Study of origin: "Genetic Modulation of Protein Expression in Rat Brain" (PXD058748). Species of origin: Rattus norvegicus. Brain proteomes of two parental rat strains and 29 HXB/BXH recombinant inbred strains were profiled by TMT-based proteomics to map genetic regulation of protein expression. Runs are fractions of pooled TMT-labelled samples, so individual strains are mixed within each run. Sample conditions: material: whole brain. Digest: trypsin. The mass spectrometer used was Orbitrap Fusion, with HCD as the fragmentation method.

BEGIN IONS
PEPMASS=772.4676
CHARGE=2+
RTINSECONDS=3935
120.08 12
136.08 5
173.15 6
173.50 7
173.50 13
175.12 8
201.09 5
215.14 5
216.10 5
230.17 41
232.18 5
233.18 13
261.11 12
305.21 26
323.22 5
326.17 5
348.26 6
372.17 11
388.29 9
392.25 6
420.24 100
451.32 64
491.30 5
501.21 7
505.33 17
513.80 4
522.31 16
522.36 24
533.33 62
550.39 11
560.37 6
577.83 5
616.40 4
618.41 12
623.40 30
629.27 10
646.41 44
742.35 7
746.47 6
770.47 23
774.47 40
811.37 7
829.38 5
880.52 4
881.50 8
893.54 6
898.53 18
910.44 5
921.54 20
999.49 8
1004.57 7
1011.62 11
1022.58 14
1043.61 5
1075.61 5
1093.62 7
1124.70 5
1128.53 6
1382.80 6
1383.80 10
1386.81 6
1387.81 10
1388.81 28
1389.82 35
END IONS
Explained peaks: 451.32 (y1 +K(tmtpro)), 522.36 (y2 +A), 623.40 (y3 +T), 770.47 (y4 +F), 898.53 (y5 +Q), 1011.62 (y6 +I), 1124.70 (y7 +I), 420.24 (b1 +(tmtpro)-D), 533.33 (b2 +I), 646.41 (b3 +I), 774.47 (b4 +Q), 921.54 (b5 +F), 1022.58 (b6 +T), 1093.62 (b7 +A), 880.52 (y5-H2O), 881.50 (y5-NH3), 1004.57 (b6-H2O), 1075.61 (b7-H2O), 392.25 (a1), 505.33 (a2), 618.41 (a3), 746.47 (a4), 893.54 (a5), 120.08 (Imm-F), 305.21 (whole tag)
Candidate: (tmtpro)-DIIQFTAK(tmtpro)
Probability correct: 0.99
Modified residues: a TMTpro tag on the N-terminus and a TMTpro tag on K8; Precursor mass error: -3.9 ppm; Species: Rattus norvegicus; Residues whose order the peaks leave open: none